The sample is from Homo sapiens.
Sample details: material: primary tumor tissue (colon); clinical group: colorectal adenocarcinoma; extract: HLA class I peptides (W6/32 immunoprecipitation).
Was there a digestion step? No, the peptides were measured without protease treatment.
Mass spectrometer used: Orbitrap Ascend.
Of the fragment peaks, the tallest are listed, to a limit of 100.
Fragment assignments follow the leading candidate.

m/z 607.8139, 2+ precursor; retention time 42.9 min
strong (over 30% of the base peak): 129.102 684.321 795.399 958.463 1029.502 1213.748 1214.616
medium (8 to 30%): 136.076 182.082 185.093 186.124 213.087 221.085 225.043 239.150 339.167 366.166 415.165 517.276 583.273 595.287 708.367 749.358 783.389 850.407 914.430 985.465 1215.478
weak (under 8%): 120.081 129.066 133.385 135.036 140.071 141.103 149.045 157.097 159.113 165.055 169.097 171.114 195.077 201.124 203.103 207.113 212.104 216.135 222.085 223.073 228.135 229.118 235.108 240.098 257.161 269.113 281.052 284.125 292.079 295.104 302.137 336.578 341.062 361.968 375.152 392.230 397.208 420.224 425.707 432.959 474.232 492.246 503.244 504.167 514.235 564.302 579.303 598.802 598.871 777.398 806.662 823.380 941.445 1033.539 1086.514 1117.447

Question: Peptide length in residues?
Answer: A total of 11 residues.

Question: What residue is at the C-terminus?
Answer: Tyrosine, symbol Y.

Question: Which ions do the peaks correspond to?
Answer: 182.082: y1 +Y, 595.287: y5, 708.367: y6 +L, 795.399: y7 +S, 958.463: y8 +Y, 1029.502: y9 +A, 579.303: y10 2+ +K, 186.124: b2 +GK, 257.161: b3 +A, 420.224: b4 +Y, 1033.539: b10, 517.276: b10 2+, 941.445: y8-NH3, 169.097: b2-NH3, 239.150: b3-H2O, 392.230: a4, 598.802: p-H2O 2+, 1214.616: p, 136.076: Imm-Y

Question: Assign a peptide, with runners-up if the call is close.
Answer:
1. GKAYSLGRAEY - 0.99
Probable second peptide in the scan: ETAMVTADSKY, 2+, precursor 608.28. Ions: 302.137: b3, 397.208: y3, 583.273: y5, 684.321: y6, 783.389: y7, 914.430: y8, 985.465: y9, 1086.514: y10